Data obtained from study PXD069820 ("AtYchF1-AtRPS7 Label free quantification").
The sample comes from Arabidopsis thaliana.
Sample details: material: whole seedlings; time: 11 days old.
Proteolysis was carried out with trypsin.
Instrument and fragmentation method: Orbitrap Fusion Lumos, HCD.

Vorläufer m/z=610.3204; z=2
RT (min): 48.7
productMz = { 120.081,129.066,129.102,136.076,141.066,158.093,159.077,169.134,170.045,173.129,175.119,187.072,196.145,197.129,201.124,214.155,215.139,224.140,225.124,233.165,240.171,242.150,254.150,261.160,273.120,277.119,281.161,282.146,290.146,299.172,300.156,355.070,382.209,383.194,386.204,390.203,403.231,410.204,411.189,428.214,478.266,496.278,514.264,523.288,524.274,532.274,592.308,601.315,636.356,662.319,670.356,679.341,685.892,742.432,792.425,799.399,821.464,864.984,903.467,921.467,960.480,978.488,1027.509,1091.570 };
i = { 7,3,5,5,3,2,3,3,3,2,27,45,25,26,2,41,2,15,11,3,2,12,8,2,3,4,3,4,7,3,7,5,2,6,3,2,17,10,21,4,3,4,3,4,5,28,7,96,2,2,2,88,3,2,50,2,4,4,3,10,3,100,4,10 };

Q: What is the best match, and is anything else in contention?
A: QLGEIFELDR [99%]

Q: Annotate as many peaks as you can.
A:
Imm-F 120.08
y1-NH3 158.09
internal GE-CO 159.08
y1 175.12
internal GE 187.07
a2 214.16
b2-H2O 224.14
b2-NH3 225.12
internal IF-CO 233.17
b2 242.15
internal IF 261.16
y2-NH3 273.12
internal FE 277.12
b3-H2O 281.16
b3-NH3 282.15
y2 290.15
b3 299.17
internal LGE 300.16
y3-NH3 386.20
internal EIF 390.20
y3 403.23
b4-H2O 410.20
b4-NH3 411.19
b4 428.21
y4-H2O 514.26
b5-H2O 523.29
b5-NH3 524.27
y4 532.27
parent-H2O 2+ 601.32
y5-NH3 662.32
b6-H2O 670.36
y5 679.34
y6 792.43
b7-H2O 799.40
y7 921.47
y8-H2O 960.48
y8 978.49
b9-H2O 1027.51
y9 1091.57

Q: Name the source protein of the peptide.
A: Photosystem II CP47 reaction center protein (psbB, P56777), residues 425 to 434.

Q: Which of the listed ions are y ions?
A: y1, y2, y3, y4, y5, y6, y7, y8 and y9.

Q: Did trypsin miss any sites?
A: No missed sites.